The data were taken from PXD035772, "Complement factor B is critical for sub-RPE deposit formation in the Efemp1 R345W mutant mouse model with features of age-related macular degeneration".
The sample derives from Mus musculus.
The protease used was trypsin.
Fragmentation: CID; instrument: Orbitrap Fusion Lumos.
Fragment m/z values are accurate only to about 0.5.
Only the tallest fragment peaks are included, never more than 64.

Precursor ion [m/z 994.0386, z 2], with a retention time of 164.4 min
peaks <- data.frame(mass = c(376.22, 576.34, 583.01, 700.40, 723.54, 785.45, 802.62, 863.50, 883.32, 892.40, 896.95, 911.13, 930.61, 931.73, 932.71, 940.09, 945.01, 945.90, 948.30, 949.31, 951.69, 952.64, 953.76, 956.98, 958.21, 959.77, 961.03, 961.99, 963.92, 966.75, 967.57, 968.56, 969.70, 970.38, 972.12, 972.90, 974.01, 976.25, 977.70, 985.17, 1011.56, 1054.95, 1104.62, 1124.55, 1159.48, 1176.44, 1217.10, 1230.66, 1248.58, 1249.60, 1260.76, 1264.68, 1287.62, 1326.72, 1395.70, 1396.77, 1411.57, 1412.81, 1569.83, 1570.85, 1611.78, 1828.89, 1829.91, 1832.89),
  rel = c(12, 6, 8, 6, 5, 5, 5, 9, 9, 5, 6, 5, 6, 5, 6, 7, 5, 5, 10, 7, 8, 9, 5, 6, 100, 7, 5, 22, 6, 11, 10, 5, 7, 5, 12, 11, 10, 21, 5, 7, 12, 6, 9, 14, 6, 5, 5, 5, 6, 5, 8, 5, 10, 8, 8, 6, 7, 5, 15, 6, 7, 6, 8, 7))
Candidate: (tmt)-TSPGQYIQC(cam)FTVK(tmt) (secure)
Chemical formula: C84[13C]8H145N19[15N]2O25S; Calculated monoisotopic mass: 1986.0650 Da; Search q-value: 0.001; Organism: Mus musculus; Neutral mass: 1986.063 Da
Fragment matches:
* 376.22 = y1
* 576.34 = y3
* 700.40 = b5
* 723.54 = y4
* 785.45 = y11^2+
* 863.50 = b6
* 883.32 = y5
* 958.21 = b7-18
* 976.25 = b7
* 985.17 = prec-18^2+
* 1011.56 = y6
* 1104.62 = b8
* 1124.55 = y7
* 1264.68 = b9
* 1287.62 = y8
* 1411.57 = b10
* 1569.83 = y11
* 1570.85 = y11 isotope
* 1611.78 = b12